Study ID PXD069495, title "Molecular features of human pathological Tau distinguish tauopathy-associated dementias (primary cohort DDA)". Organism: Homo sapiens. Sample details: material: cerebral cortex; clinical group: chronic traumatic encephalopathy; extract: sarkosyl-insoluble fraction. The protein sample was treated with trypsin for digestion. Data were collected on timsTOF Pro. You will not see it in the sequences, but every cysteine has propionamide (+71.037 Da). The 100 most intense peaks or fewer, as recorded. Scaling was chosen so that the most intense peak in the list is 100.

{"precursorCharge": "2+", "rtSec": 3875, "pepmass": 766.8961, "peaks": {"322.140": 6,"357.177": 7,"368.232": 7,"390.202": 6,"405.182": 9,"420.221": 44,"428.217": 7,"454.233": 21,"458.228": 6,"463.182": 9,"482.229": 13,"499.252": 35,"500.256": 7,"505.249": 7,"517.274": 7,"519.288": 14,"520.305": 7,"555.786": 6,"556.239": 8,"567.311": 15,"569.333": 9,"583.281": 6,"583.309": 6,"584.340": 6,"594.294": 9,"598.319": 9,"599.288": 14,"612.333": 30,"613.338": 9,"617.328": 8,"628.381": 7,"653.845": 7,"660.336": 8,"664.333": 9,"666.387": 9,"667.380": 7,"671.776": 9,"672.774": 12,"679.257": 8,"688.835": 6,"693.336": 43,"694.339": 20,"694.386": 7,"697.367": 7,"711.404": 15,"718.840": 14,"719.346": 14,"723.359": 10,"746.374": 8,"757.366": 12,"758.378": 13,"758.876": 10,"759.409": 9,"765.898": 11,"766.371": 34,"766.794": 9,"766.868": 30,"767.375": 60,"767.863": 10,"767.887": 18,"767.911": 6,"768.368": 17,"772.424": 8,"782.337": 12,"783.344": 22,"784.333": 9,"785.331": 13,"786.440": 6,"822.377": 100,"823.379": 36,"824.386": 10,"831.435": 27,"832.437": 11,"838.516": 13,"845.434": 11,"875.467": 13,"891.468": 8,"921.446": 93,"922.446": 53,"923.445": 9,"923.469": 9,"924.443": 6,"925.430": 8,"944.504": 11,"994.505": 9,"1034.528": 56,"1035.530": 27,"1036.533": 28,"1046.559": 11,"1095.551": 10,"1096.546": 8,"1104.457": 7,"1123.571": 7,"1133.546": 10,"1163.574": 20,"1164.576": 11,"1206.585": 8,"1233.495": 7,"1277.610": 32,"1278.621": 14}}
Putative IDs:
1) AALNELVECVGSTR (confidence 0.99)
Formula: C63H109N19O23S
Mass error: +7.3 ppm
Explained intensity: 51%
Bond coverage: 8 of 13
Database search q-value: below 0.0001
Species: Homo sapiens
Order taken from the database: A1-L3, G11-R14
What each peak is: 822.377 y7, 921.446 y8, 1034.528 y9, 922.446 y8 isotope, 420.221 y4, 693.336 y6, 823.379 y7 isotope, 499.252 b5, 1277.610 y11, 612.333 b6, 1036.533 y9 2nd isotope, 1035.530 y9 isotope, 1163.574 y10, 694.339 y6 isotope, 711.404 b7, 1278.621 y11 isotope, 519.288 y5, 482.229 b5-NH3, 758.378 precursor-NH3 2+, 1164.576 y10 isotope, 1095.551 b10-H2O, 758.876 precursor-NH3 2+ isotope, 824.386 y7 2nd isotope, 613.338 b6 isotope, 923.445 y8 2nd isotope, 1096.546 b10-H2O isotope, 428.217 internal-ALNE, 357.177 internal-LNE, 500.256 b5 isotope, 924.443 y8 3rd isotope, 584.340 a6